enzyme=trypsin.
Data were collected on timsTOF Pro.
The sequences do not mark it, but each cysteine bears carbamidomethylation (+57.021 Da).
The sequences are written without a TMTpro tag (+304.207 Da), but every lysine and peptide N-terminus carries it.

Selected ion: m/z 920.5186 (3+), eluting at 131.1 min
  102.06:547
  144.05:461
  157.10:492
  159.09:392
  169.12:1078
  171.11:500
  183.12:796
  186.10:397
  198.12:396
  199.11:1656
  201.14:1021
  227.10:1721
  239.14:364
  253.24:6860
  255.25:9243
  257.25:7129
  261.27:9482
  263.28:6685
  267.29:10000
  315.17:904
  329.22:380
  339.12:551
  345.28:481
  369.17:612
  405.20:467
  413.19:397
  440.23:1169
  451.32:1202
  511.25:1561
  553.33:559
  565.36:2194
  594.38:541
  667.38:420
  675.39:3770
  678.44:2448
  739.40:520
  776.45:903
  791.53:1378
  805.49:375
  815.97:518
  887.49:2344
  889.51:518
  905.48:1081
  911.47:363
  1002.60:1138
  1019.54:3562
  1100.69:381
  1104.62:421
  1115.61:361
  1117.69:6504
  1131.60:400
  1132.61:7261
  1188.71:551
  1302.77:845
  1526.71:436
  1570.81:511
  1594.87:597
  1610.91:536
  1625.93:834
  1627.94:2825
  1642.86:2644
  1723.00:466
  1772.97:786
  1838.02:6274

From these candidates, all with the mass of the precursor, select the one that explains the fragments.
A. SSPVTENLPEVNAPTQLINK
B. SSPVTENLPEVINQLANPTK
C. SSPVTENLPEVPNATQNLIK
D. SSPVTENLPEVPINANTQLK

Answer: A
Matched b and y ions by option: 14 for A, 8 for B, 9 for C and 8 for D.

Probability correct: 0.99
Assignments: y1 451.32 | y2 565.36 | y3 678.44 | y4 791.53 | y7 1117.69 | y8 1188.71 | y9 1302.77 | y12 1627.94 | b4 675.39 | b5 776.45 | b6 905.48 | b7 1019.54 | b8 1132.61 | b13 1642.86 | y12-NH3 1610.91 | y13-H2O 1723.00 | y14-NH3 1838.02 | b6-H2O 887.49 | a8 1104.62 | int(PEVNA) 511.25 | int(PTQLIN) 667.38